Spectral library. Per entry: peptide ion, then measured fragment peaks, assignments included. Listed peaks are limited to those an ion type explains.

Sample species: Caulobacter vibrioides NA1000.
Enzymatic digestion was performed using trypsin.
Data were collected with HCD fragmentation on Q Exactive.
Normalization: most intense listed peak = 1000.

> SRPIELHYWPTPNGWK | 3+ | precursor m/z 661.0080
(147.113 232) [y1]
(159.091 388) [immonium W]
(251.149 103) [int LH]
(417.234 993) [b7 2+]
(498.766 451) [b8 2+]
(583.319 382) [b5]
(591.802 108) [b9 2+]
(601.309 642) [y5]
(640.336 101) [b10 2+]
(643.307 102) [y10 2+]
(696.401 963) [b6]
(781.400 99) [y7-H2O]
(799.410 1000) [y7]
(833.466 463) [b7]
(985.483 447) [y8]
(996.514 241) [b8]
(1148.548 99) [y9]
Conf.: almost certain

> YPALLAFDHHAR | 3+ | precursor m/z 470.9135
(110.071 586) [immonium H]
(120.081 329) [immonium F]
(136.076 1000) [immonium Y]
(141.102 208) [int PA-CO]
(157.133 192) [int AL-CO]
(169.097 417) [int PA]
(175.119 167) [y1]
(185.129 186) [int AL]
(199.181 37) [int LL-CO]
(227.175 49) [int LL]
(233.128 123) [a2]
(246.155 51) [y2]
(253.092 146) [int DH]
(260.640 120) [y4 2+]
(261.122 44) [b2]
(282.182 203) [int PAL]
(298.212 58) [int ALL]
(332.160 50) [b3]
(382.679 34) [y6-H2O 2+]
(383.215 108) [y3]
(391.689 46) [y6 2+]
(416.559 266) [y11 3+]
(427.209 176) [y7 2+]
(474.748 35) [y8-H2O 2+]
(483.748 176) [y8 2+]
(520.274 219) [y4]
(540.291 184) [y9 2+]
(575.806 250) [y10 2+]
(635.301 59) [y5]
(782.367 171) [y6]
(853.399 180) [y7]
(966.495 92) [y8]
Conf.: almost certain

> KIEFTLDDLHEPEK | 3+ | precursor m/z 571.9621
(120.081 556) [immonium F]
(129.102 1000) [y1-H2O]
(130.086 216) [y1-NH3]
(147.113 367) [y1]
(187.108 71) [y3 2+]
(187.144 70) [int TL-CO]
(215.139 117) [int TL]
(227.103 83) [int EP]
(231.113 72) [int FT-H2O]
(242.186 67) [b2]
(243.134 112) [int IE]
(249.123 189) [int FT]
(267.108 71) [int HE]
(320.159 177) [y5 2+]
(373.208 389) [y3]
(376.700 172) [y6 2+]
(380.193 65) [int LHE]
(434.212 99) [y7 2+]
(484.237 154) [y4-H2O]
(502.250 99) [y4]
(566.289 127) [parent-NH3 3+]
(598.795 99) [y10 2+]
(619.343 91) [b5]
(639.311 205) [y5]
(671.337 107) [b11 2+]
(672.330 141) [y11 2+]
(727.845 98) [y12-H2O 2+]
(752.394 72) [y6]
(793.392 91) [y13 2+]
(793.891 114) [y13 2+ isotope]
(867.421 71) [y7]
(962.483 171) [b8]
(982.448 247) [y8]
(1095.531 93) [y9]
(1196.588 81) [y10]
Conf.: almost certain